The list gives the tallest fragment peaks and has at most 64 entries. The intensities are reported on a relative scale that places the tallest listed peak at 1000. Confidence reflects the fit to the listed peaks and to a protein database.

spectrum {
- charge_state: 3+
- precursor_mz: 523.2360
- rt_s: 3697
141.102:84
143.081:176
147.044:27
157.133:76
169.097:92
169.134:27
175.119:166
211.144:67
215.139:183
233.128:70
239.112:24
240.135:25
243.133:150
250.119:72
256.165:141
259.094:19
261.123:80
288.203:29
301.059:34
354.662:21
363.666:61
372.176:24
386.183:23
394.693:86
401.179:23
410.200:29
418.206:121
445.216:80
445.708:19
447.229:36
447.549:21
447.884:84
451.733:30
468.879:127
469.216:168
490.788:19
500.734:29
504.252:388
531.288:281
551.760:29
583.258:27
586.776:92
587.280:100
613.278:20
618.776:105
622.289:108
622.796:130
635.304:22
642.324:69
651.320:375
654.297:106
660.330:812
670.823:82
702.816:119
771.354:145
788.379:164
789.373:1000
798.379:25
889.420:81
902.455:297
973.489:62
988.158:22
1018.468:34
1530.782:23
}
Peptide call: YPAAM(ox)ETHFGGSQR
How sure: 99%
Next best: none found
Formula: C67H98N20O22S
Theoretical neutral mass: 1566.6885 Da
Intensity explained: 41%
Cleavages seen: 11 of 13
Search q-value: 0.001
From protein: McrA (mcrA, G3EKH7)
Precursor neutral mass: 1566.686 Da
Assignments:
175.119	y1+
233.128	a2+
240.135	internal-PAA
261.123	b2+
386.183	y7-NH3++
394.693	y7++
445.216	y8++
447.229	y4+
468.879	y13+++
469.216	y13+++ 13C
500.734	y9-H2O++
504.252	y5+
583.258	y10++
586.776	y11-CH4SO++
587.280	y11-CH4SO++ 13C
618.776	y11++
622.289	y12-CH4SO++
622.796	y12-CH4SO++ 13C
651.320	y6+
654.297	y12++
670.823	y13-CH4SO++
702.816	y13++
771.354	y7-NH3+
788.379	y7+
889.420	y8+
1018.468	y9+

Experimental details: Sample conditions: organism: Methanomassiliicoccus luminyensis; strain: DSM 25720; material: cells; extract: whole cell extract; time: 10 days growth. Digest: trypsin. MS/MS on Q Exactive, fragmentation by HCD.